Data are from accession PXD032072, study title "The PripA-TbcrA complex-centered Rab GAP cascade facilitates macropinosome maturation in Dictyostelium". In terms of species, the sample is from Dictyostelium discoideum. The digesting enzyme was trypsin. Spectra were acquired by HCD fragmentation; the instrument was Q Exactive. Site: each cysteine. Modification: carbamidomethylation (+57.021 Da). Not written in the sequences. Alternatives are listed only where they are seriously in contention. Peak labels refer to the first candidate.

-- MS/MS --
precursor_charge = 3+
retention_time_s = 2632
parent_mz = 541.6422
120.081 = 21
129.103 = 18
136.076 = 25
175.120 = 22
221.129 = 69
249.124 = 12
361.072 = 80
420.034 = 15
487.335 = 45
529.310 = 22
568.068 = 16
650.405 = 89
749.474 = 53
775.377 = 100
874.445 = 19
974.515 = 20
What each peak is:
775.38: b7
650.41: y5
221.13: b4-NH3++
749.47: y6
487.34: y4
136.08: immonium Y
529.31: b5
175.12: y1
874.45: b8
Possible peptides:
- RTVTAMDVVYALKR (90%)
Modifications: none; Formula: C71H123N21O20S; Calculated monoisotopic mass: 1621.8974 Da; Cleavages seen: 6 of 13; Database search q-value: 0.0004; Order not fixed by the main ion series: R1-A5, M6-D7, A11-K13